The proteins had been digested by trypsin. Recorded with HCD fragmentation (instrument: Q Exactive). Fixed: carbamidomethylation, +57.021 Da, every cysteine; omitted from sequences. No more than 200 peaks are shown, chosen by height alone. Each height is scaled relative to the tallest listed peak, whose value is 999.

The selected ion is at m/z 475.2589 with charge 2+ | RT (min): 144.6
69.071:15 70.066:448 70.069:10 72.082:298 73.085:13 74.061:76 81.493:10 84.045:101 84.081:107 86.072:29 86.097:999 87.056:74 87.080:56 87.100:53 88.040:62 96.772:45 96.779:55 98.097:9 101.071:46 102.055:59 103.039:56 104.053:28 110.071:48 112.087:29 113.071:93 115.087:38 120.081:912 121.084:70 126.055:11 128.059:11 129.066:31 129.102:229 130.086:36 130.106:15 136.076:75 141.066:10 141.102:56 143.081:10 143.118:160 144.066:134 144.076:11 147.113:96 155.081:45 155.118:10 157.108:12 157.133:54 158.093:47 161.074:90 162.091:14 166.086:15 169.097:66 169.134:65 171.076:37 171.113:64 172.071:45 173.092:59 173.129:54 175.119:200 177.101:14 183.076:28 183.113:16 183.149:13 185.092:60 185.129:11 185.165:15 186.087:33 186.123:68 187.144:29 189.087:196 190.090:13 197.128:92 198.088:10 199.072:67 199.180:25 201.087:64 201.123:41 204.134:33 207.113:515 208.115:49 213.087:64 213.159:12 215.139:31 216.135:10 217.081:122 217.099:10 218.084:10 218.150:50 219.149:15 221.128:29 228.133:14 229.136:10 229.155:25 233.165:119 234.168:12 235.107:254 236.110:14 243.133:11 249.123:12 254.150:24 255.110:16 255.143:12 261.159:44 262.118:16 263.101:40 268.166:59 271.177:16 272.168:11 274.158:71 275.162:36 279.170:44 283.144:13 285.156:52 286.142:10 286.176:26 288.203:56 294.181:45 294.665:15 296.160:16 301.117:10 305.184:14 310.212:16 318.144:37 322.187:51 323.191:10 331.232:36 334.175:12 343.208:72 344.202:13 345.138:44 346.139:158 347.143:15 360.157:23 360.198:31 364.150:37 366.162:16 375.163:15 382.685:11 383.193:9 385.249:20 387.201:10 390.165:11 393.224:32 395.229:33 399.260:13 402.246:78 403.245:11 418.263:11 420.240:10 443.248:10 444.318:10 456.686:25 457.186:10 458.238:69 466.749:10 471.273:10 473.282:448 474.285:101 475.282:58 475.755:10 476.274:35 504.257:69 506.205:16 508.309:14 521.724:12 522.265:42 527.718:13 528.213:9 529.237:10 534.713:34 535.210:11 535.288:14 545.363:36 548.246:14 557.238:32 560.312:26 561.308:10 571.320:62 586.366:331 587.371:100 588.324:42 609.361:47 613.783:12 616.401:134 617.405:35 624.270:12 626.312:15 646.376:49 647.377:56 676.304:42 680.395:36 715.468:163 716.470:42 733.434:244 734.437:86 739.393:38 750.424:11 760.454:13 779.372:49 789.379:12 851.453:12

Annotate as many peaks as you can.
175.12 [y1], 288.20 [y2], 402.25 [y3], 473.28 [y4], 586.37 [y5], 733.43 [y6], 217.08 [b2], 364.15 [b3], 157.11 [y1-H2O], 158.09 [y1-NH3], 271.18 [y2-NH3], 199.07 [b2-H2O], 346.14 [b3-H2O], 88.04 [a1], 189.09 [a2], 466.75 [precursor-NH3 2+], 74.06 [T immonium], 86.10 [L/I immonium], 87.06 [N immonium], 112.09 [R-NH3 immonium], 120.08 [F immonium], 87.10 [L/I immonium isotope], 121.08 [F immonium isotope], 190.09 [a2 isotope], 218.08 [b2 isotope], 347.14 [b3-H2O isotope], 403.25 [y3 isotope], 474.29 [y4 isotope], 587.37 [y5 isotope], 734.44 [y6 isotope]

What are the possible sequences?
1) DTFLANLR: firm, 99%

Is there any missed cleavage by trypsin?
No missed sites.

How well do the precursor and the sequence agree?
Expected m/z 475.2587; deviation +0.4 ppm.

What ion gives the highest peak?
The peak at m/z 86.097 is the ion L/I immonium, which here means the immonium ion of leucine or isoleucine.